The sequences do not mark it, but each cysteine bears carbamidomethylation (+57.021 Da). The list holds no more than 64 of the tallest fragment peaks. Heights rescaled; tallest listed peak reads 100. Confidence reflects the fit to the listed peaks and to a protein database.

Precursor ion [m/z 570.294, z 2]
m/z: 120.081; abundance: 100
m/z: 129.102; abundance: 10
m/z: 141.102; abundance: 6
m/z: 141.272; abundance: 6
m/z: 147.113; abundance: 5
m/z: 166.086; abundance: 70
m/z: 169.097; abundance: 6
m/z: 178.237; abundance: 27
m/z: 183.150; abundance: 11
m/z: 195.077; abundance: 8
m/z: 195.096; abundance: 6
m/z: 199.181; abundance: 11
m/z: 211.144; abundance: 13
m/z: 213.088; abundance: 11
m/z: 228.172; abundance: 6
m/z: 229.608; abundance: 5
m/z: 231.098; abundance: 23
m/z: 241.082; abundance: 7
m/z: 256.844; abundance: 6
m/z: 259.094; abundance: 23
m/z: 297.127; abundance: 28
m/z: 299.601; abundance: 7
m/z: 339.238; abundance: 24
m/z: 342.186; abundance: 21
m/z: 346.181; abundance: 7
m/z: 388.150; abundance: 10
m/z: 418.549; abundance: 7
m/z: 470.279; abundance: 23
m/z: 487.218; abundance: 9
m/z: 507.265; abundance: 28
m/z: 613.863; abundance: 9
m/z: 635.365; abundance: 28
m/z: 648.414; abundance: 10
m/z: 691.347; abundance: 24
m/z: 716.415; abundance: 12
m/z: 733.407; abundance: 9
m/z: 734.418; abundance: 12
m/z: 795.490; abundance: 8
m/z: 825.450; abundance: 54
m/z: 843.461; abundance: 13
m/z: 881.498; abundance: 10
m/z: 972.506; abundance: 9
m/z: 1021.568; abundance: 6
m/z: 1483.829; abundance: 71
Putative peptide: EEFVKPIMF (almost certain, 99%)
PTMs: none; Calculated mass: 1138.5733 Da; Share of listed intensity explained: 63%; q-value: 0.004; Termini: one end was not made by the enzyme; Stretches of unproven order: F3-V4, P6-I7
Peaks accounted for: 120.08: imm. F; 166.09: y1; 825.45: b7-18; 635.37: y5; 297.13: y2; 507.27: y4; 339.24: int(KPI); 231.10: a2; 470.28: int(KPIM); 259.09: b2; 342.19: int(PIM); 211.14: int(PI); 843.46: b7; 183.15: int(PI-28); 388.15: b3-18; 881.50: y7; 487.22: b4-18; 241.08: b2-18; 228.17: int(VK)

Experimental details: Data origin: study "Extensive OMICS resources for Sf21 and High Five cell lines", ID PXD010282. The study's record names Spodoptera frugiperda and Trichoplusia ni. The sample: strain: High Five; material: cells; extract: tryptic peptides, high pH reversed-phase prefractionated; method: MaxQuant Andromeda peak list, HCD FTMS. Enzyme: trypsin. The peak lists were processed by MaxQuant, which moves fragments of known charge to their 1+ m/z.